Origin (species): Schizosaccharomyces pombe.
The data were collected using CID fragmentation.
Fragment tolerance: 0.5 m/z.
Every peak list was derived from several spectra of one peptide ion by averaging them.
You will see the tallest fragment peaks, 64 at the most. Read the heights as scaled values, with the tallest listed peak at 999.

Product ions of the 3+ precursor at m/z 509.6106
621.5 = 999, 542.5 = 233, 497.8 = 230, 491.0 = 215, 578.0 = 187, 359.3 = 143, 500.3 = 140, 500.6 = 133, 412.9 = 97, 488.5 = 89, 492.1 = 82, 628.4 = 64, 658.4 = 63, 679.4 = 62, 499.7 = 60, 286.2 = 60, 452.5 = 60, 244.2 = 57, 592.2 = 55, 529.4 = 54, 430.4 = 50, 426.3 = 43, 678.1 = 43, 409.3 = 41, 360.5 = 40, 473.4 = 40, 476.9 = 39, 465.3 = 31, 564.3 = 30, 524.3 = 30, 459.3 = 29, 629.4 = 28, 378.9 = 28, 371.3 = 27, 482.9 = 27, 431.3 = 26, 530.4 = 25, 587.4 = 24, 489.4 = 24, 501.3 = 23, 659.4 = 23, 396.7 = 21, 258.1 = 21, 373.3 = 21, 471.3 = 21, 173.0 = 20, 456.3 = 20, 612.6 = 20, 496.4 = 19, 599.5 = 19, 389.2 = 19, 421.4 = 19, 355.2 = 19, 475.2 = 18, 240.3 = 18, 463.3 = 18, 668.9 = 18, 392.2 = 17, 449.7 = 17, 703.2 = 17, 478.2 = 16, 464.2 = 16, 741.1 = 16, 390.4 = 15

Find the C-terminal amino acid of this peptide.
K (lysine).

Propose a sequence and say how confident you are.
DGLSAPSNSVQVKPK (99%)

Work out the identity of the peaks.
621.5 [y12^2+], 542.5 [y10^2+], 578.0 [y11^2+], 628.4 [b7], 286.2 [b3], 244.2 [y2], 678.1 [y13^2+], 629.4 [b7 M+1], 373.3 [b4], 471.3 [y4], 173.0 [b2]